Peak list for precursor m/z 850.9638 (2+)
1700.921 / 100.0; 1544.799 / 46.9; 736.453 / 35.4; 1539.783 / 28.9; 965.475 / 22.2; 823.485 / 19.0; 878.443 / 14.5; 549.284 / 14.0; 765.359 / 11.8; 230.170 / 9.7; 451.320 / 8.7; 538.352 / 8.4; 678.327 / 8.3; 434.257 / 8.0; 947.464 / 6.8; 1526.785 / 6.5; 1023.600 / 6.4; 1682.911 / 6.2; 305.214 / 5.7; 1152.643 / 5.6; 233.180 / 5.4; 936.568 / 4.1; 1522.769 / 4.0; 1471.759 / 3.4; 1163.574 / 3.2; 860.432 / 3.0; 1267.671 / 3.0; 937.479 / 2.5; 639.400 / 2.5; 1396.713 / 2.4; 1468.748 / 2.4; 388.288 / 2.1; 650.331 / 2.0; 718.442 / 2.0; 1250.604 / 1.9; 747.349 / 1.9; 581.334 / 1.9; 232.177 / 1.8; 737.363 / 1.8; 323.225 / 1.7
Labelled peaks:
y1: 451.320
y2: 538.352
y3: 639.400
y4: 736.453
y5: 823.485
y6: 936.568
y7: 1023.600
y8: 1152.643
y9: 1267.671
b1: 434.257
b2: 549.284
b3: 678.327
b4: 765.359
b5: 878.443
b6: 965.475
b8: 1163.574
b9: 1250.604
y4-H2O: 718.442
b4-H2O: 747.349
b5-H2O: 860.432
b6-H2O: 947.464
a3: 650.331
a4: 737.363
a6: 937.479
p: 1700.921
tag ion: 305.214
Top hit: (tmtpro)-EDESLSPTSK(tmtpro) [0.99]
Intensity explained: 71%; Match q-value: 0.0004; Observed mass: 1699.913 Da; Order taken from the database: none

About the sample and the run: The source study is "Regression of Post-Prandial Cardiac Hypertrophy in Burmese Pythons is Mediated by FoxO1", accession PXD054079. The analysed material came from Python bivittatus. Proteolysis: trypsin. Acquired on Q Exactive HF-X. Note that fragments of known charge are reported as if singly charged.